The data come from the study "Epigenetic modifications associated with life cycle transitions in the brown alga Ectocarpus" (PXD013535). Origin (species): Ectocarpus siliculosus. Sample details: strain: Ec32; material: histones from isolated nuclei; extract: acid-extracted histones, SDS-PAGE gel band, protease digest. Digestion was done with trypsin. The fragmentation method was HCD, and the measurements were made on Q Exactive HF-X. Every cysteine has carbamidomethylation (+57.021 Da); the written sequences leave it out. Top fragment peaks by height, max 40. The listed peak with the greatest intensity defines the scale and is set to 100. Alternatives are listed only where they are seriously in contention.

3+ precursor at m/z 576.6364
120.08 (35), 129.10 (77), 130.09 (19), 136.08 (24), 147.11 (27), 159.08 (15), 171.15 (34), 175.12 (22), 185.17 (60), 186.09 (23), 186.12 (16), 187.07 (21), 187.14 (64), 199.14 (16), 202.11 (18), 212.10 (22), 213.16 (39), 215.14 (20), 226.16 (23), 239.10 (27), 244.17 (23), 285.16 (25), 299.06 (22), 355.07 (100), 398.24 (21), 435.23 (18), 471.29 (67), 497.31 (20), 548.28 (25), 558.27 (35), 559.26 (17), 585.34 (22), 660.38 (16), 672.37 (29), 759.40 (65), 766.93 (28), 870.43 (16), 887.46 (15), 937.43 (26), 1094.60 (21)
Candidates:
* VLANVASGEQSSNPNIK, 99%
Calculated monoisotopic mass: 1726.8850 Da; Backbone bonds with an ion: 9 of 16; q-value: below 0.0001; Protein's organism: Ectocarpus siliculosus; Neutral mass: 1726.887 Da; Residues whose order the peaks leave open: V1-L2, A3-N4, A6-E9, P14-I16
Peak labels: 129.10 y1-H2O; 130.09 y1-NH3; 147.11 y1; 185.17 a2; 213.16 b2; 285.16 int ANV; 398.24 b4; 435.23 y8-H2O(2+); 471.29 y4; 497.31 b5; 585.34 y5; 672.37 y6; 759.40 y7; 870.43 y8-NH3; 887.46 y8